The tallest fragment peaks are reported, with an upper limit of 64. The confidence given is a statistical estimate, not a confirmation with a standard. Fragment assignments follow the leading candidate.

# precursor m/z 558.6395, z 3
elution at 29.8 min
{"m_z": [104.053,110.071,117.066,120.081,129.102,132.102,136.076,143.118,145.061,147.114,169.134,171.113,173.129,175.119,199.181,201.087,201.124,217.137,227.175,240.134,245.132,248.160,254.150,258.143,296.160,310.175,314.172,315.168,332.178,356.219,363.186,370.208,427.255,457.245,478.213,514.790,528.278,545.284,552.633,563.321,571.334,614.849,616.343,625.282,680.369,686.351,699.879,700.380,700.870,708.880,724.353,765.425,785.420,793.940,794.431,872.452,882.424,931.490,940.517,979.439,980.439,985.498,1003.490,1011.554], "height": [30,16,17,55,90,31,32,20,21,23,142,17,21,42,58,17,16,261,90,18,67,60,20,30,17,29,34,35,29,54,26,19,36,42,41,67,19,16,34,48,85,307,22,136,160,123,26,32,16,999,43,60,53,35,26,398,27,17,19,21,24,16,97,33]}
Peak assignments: {"104.053": "immonium M", "117.066": "a2", "143.118": "GI-28 internal", "145.061": "b2", "171.113": "GI internal", "173.129": "SI-28 internal", "175.119": "y1", "201.124": "SI internal", "240.134": "b3-18", "258.143": "b3", "315.168": "b4", "370.208": "IAAN internal", "514.790": "y9^2+", "552.633": "parent-18^3+", "571.334": "y10^2+", "614.849": "y11^2+", "680.369": "y12^2+", "699.879": "y13-18^2+", "700.380": "y13-18^2+ iso1", "700.870": "b14^2+", "708.880": "y13^2+", "765.425": "y14^2+", "785.420": "y15-17^2+", "793.940": "y15^2+", "940.517": "y8-17", "1011.554": "y9-17"}
Plausible peptides:
* SGIGMSIAANRWVGVR, probability 0.90
Modified residues: none
Molecular formula: C72H120N24O20S
Calculated mass: 1672.8831 Da
Protein match: Serine hydroxymethyltransferase (glyA, B2UM06)
Location: 75-90
Species: Akkermansia muciniphila
Order not shown by the fragments: A8-G14
Likely interfering peptide: YKGTLLDGTVFDDTK (3+, m/z 558.29): y1 147.114, y2 248.160, y3 363.186, y4 478.213, b5 563.321, y5 625.282, y6 724.353, y8 882.424

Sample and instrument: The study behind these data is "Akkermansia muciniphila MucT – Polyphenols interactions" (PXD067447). The biological material was derived from Akkermansia muciniphila ATCC BAA-835. Sample details: strain: MucT (ATCC BAA-835); material: cells; medium: basal medium; treatment: vehicle control; time: 21 h. The proteins were cleaved with trypsin. The fragmentation method was HCD, and the measurements were made on Orbitrap Exploris 480.